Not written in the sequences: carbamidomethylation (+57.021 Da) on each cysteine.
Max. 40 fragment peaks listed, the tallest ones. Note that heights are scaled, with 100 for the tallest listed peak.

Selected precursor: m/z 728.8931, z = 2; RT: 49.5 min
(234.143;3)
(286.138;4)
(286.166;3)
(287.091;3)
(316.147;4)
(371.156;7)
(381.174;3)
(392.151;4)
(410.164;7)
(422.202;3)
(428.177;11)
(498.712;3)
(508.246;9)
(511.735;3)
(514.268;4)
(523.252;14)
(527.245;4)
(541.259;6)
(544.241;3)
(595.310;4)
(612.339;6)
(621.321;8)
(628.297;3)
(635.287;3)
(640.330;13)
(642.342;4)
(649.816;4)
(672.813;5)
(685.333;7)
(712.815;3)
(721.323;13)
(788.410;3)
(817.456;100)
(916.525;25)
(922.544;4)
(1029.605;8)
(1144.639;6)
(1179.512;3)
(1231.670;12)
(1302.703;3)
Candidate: GPASDLVPVLFGER, probability 0.99
Mods: none
Monoisotopic mass: 1455.7722 Da
Precursor mass error: -0.4 ppm
Bonds covered: 7 of 13
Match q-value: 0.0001
Precursor neutral mass: 1455.772 Da
Residues the ladder does not order: G1-P2, P8-L10, F11-R14
Peak annotations: y(4) at 508.246, y(7) at 817.456, y(8) at 916.525, y(9) at 1029.605, y(10) at 1144.639, y(11) at 1231.670, y(12) at 1302.703, b(5) at 428.177, b(6) at 541.259, b(7) at 640.330, b(5)-H2O at 410.164, b(6)-H2O at 523.252, a(7) at 612.339, int(SDL) at 316.147, int(PASD) at 371.156

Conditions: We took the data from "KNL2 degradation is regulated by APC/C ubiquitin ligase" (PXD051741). Sample source (organism): Arabidopsis thaliana. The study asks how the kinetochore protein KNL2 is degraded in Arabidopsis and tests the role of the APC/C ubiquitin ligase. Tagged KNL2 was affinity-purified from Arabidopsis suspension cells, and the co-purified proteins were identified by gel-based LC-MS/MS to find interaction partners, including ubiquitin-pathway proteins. Conditions of this sample: extract: IgG bead affinity purification, in-gel tryptic digest. Protease: trypsin. Mass spectrometer: maXis.